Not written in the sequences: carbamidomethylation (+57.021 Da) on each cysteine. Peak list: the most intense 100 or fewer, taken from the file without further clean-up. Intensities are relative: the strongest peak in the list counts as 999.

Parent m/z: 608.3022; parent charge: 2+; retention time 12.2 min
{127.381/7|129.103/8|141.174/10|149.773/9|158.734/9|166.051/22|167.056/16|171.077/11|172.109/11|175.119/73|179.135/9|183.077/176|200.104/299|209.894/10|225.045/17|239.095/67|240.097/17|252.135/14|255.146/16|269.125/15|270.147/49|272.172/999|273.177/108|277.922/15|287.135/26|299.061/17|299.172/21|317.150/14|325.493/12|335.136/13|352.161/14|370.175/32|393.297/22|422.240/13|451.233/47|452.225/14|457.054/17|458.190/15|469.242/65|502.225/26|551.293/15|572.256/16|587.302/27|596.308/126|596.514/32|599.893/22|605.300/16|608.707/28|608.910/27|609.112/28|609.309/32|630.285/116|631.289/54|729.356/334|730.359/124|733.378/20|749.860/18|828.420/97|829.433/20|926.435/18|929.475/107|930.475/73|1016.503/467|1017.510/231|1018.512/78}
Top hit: AQSTVVQDDPR 99%
Modified residues: none
Molecular formula: C49H82N16O20
Calculated mass: 1214.5891 Da
Error: +0.6 ppm
Matched intensity: 79%
Protein match: Decapping and exoribonuclease protein (DXO, O77932)
Residues: 338-348
Protein's organism: Homo sapiens
Order not shown by the fragments: A1-Q2
Annotated peaks: 172.109 (a2) | 175.119 (y1) | 183.077 (b2-NH3) | 200.104 (b2) | 255.146 (y2-NH3) | 269.125 (b3-H2O) | 272.172 (y2) | 273.177 (y2 M+1) | 287.135 (b3) | 370.175 (b4-H2O) | 458.190 (internal VQDD) | 469.242 (b5-H2O) | 502.225 (y4) | 630.285 (y5) | 631.289 (y5 M+1) | 729.356 (y6) | 730.359 (y6 M+1) | 828.420 (y7) | 929.475 (y8) | 930.475 (y8 M+1) | 1016.503 (y9) | 1017.510 (y9 M+1) | 1018.512 (y9 M+2)

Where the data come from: Organism(s): Homo sapiens. How were the ions fragmented? By HCD.